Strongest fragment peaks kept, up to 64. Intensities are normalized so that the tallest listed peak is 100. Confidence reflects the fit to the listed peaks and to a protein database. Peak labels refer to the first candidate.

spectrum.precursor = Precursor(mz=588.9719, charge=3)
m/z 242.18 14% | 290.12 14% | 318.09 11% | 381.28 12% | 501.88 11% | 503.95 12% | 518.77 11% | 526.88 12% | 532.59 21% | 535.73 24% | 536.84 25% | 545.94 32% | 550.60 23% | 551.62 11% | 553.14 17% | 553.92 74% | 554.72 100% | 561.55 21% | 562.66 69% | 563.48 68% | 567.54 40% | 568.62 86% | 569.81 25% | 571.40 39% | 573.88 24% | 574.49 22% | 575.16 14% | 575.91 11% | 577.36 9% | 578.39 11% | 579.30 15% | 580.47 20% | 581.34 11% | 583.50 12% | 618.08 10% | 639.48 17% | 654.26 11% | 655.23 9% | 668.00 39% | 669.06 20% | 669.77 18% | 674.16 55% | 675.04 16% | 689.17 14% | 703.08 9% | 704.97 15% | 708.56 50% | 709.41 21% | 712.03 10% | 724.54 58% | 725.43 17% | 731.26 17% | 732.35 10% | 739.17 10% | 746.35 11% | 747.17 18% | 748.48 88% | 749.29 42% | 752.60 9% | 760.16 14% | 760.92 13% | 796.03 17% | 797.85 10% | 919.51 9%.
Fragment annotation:
290.12	y2
318.09	b2
639.48	b10++
668.00	y11++
689.17	b11++
724.54	y12++
731.26	y6
732.35	y6 isotope
796.03	b13++
797.85	y13++
Best hit: (cam)-LFLHESIHNEVVDR, probability 85%
Explained intensity: 13%; Cleavages seen: 8 of 13; Measured neutral mass: 1763.894 Da; Order not fixed by the main ion series: H4-H8, N9-E10

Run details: Conditions of this sample: material: liver. Protein cleavage by trypsin. Method used for fragmentation: CID. Low-resolution MS/MS; allow 0.5 m/z on fragment masses.